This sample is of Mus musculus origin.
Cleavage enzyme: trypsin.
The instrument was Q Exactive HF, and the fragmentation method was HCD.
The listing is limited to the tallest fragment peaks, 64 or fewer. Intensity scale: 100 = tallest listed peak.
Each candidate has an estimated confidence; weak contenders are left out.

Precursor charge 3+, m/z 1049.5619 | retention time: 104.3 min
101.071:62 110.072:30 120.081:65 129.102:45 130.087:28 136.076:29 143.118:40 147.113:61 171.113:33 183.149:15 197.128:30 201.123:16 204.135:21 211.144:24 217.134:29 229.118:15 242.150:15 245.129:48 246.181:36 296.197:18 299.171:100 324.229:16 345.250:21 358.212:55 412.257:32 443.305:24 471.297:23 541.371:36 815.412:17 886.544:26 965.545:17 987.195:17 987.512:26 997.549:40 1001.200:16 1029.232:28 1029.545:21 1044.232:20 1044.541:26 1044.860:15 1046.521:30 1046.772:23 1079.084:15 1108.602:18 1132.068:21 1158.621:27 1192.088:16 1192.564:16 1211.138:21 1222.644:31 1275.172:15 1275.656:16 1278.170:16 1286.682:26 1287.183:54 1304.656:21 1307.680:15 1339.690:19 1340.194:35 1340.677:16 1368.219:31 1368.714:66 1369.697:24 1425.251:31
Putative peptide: AVQLYQQTANVFENEERLRQAVELLGK
Certainty: 90%
Elemental formula: C138H224N40O44
Calculated monoisotopic mass: 3145.6520 Da
Protein match: Gamma-soluble NSF attachment protein (Napg, Q9CWZ7)
Residues: 133-159
Organism: Mus musculus
Residues the ladder does not order: A1-V2, T8-L25
Matched peaks:
101.071 62 immonium Q
110.072 30 unknown
120.081 65 immonium F
129.102 45 y1-18
130.087 28 y1-17
136.076 29 immonium Y
143.118 40 a2
147.113 61 y1
171.113 33 b2
183.149 15 unknown
197.128 30 unknown
201.123 16 unknown
204.135 21 y2
211.144 24 unknown
217.134 29 unknown
229.118 15 unknown
242.150 15 unknown
245.129 48 unknown
246.181 36 unknown
296.197 18 unknown
299.171 100 b3
324.229 16 unknown
345.250 21 unknown
358.212 55 unknown
412.257 32 b4
443.305 24 unknown
471.297 23 unknown
541.371 36 unknown
815.412 17 unknown
886.544 26 unknown
965.545 17 unknown
987.195 17 unknown
987.512 26 unknown
997.549 40 unknown
1001.200 16 unknown
1029.232 28 unknown
1029.545 21 unknown
1044.232 20 unknown
1044.541 26 unknown
1044.860 15 unknown
1046.521 30 unknown
1046.772 23 unknown
1079.084 15 unknown
1108.602 18 unknown
1132.068 21 unknown
1158.621 27 y20^2
1192.088 16 unknown
1192.564 16 unknown
1211.138 21 unknown
1222.644 31 y21^2
1275.172 15 unknown
1275.656 16 unknown
1278.170 16 y22-17^2
1286.682 26 y22^2
1287.183 54 y22^2 isotope
1304.656 21 unknown
1307.680 15 unknown
1339.690 19 unknown
1340.194 35 unknown
1340.677 16 unknown
1368.219 31 y23^2
1368.714 66 y23^2 isotope
1369.697 24 unknown
1425.251 31 unknown